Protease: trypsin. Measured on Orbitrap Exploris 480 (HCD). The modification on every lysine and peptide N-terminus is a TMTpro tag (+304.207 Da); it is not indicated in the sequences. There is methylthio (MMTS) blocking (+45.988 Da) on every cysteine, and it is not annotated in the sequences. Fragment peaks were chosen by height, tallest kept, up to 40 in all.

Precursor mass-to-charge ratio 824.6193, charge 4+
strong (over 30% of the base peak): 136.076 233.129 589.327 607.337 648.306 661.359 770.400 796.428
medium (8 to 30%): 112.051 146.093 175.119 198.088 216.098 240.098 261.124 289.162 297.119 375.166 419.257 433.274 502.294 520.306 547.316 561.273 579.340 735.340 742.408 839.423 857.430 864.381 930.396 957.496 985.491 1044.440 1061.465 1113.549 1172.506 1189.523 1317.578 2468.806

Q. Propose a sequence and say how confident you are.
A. QSSYSQQPYNNQGQQQNM(ox)ESSGSQGGR 0.99

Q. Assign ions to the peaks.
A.
175.12: y1
289.16: y3
561.27: y6
648.31: y7
735.34: y8
864.38: y9
433.27: b1
520.31: b2
607.34: b3
770.40: b4
857.43: b5
985.49: b6
1113.55: b7
1061.47: y11-64
1189.52: y12-64
1317.58: y13-64
502.29: b2-18
589.33: b3-18
839.42: b5-18
579.34: a3
742.41: a4
957.50: a6
198.09: SQ-18 internal
216.10: SQ internal
233.13: PY-28 internal
261.12: PY internal
375.17: PYN internal
136.08: imm Y